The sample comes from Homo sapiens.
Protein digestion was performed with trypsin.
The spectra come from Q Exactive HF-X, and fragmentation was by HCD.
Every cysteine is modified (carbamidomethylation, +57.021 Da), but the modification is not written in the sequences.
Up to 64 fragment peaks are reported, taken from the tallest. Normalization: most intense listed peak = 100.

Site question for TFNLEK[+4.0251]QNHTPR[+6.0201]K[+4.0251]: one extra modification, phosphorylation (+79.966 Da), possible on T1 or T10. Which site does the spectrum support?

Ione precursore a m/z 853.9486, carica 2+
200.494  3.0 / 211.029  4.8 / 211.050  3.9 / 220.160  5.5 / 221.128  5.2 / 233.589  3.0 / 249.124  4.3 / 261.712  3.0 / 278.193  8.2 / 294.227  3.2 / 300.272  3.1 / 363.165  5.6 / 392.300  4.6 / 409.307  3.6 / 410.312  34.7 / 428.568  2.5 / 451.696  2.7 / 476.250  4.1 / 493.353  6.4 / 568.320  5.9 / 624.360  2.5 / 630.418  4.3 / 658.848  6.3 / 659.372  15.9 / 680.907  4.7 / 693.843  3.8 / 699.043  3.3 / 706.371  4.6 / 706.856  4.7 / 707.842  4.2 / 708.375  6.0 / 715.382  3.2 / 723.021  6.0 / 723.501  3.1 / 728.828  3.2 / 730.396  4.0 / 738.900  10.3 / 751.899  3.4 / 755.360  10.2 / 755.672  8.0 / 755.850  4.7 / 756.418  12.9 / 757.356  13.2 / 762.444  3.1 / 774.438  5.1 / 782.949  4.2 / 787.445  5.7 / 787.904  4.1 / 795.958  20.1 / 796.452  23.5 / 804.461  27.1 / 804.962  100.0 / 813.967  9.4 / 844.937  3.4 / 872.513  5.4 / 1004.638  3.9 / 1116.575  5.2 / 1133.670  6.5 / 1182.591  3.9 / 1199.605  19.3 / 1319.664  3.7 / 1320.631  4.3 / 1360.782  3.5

The modification lies on T10, hence TFNLEK[+4.0251]QNHT[+79.9663]PR[+6.0201]K[+4.0251]. The assignment to T10 agrees with b2 at 249.124, b3 at 363.165 and b9 at 1116.575, while the assignment to T1 does not.

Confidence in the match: 99%
Fragment ions: y3 = 410.31, b2 = 249.12, b3 = 363.17, b4 = 476.25, b9 = 1116.58, y3-H2O = 392.30, y4-H3PO4 = 493.35, y7-H3PO4 = 872.51, y8-H3PO4 = 1004.64, y9-H3PO4 = 1133.67, y11-H3PO4(2+) = 680.91, b10-H3PO4 = 1199.61, a2 = 221.13, p-H3PO4(2+) = 804.96, p-H2O(2+) = 844.94